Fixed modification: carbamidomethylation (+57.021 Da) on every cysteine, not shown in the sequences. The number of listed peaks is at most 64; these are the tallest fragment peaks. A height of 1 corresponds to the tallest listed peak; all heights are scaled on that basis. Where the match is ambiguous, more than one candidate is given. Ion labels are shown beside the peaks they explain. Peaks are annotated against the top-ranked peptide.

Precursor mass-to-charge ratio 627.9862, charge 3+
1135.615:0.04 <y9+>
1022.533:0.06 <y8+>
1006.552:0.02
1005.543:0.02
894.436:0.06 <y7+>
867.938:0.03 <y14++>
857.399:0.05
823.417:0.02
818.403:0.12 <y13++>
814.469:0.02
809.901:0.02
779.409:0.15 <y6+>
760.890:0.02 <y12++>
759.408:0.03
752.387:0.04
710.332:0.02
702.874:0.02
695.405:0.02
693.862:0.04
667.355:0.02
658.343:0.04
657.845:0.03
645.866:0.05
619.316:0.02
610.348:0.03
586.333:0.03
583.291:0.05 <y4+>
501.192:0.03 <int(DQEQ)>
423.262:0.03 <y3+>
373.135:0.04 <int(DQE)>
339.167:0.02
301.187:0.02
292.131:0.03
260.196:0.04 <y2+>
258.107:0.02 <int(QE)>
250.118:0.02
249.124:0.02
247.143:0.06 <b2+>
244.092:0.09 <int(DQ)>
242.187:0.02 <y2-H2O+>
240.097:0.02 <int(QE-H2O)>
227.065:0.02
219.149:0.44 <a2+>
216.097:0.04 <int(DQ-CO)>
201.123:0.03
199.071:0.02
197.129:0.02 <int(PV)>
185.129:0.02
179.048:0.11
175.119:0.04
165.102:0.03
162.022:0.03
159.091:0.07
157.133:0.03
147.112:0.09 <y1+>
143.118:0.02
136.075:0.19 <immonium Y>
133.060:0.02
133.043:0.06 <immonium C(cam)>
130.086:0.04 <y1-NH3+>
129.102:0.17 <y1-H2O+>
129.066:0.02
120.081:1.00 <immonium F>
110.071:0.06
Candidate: FVDQEQLKDPVCYLK
Assignment confidence: 0.99
Competing matches: nothing close
Formula: C85H132N20O26S; Monoisotopic mass: 1880.9342 Da; Error: +1.3 ppm; Share of listed intensity explained: 72%; Backbone bonds with an ion: 11 of 14; From protein: Macrophage colony-stimulating factor 1 (CSF1, P09603); Taxon: Homo sapiens; Measured neutral mass: 1880.937 Da; Order not shown by the fragments: Q4-Q6, P10-V11

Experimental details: Sample from Homo sapiens. Conditions of this sample: material: urine; clinical group: healthy; extract: protein fraction (ultrafiltration retentate, digested); fraction: fraction 6; method: LC-MS/MS, Q Exactive. Spectra were acquired by HCD fragmentation.